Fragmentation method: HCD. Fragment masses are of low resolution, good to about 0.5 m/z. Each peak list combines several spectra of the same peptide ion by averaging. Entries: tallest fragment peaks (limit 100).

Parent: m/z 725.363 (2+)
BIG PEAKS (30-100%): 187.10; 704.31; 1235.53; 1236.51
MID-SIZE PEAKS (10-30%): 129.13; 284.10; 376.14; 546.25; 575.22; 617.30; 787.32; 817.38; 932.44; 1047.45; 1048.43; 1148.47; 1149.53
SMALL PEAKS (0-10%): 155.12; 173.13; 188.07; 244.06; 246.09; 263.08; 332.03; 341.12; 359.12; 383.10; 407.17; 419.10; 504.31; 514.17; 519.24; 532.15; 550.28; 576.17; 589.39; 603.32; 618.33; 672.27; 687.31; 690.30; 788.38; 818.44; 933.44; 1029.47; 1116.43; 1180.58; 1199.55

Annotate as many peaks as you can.
y3 +SNR 376.14
y5 +AV 546.25
y6 +A 617.30
y7 +S 704.31
y8 +L 817.38
y9 +D 932.44
y10 +D 1047.45
y11 +T 1148.47
y11++ 575.22
y12 +S 1235.53
y3-NH3 359.12
y7-NH3 687.31
y10-H2O 1029.47
b3-H2O 284.10
a2 187.10
y8 13C 818.44
y9 13C 933.44
y10 13C 1048.43
y11 13C 1149.53
y12 13C 1236.51

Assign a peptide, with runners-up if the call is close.
TLSTDDLSAAVSNR (0.99)